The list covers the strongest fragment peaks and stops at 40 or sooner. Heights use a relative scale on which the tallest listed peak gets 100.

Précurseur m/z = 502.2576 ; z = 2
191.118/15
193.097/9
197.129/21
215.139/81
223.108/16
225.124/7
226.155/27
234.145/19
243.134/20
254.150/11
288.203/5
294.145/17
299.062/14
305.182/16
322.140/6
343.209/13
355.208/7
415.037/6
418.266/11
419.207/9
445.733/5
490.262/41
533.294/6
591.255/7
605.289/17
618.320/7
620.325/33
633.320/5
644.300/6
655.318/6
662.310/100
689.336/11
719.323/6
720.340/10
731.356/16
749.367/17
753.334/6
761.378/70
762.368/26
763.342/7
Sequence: EIVGDSIDR
Probability correct: 0.99
Alternative assignments: none found
Modified residues: none
Theoretical neutral mass: 1002.4982 Da
Precursor mass error: +2.4 ppm
Explained intensity: 49%
Cleavages seen: 4 of 8
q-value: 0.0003
Source protein: Ferritin/DPS domain-containing protein (CT1328, Q8KCT3)
Protein positions: 7-15
Protein's organism: Chlorobaculum tepidum
Stretches of unproven order: E1-I2, S6-R9
Peaks accounted for:
215.139 → a2
225.124 → b2-H2O
243.134 → b2
294.145 → y5-H2O 2+
490.262 → y4
605.289 → y5
644.300 → y6-H2O
662.310 → y6
761.378 → y7

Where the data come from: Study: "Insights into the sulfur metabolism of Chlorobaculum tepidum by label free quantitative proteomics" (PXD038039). The material is from Chlorobaculum tepidum TLS. Conditions of this sample: material: whole cell lysate; time: 40 hours post incubation. Protein digestion was performed with trypsin. Method used for fragmentation: HCD.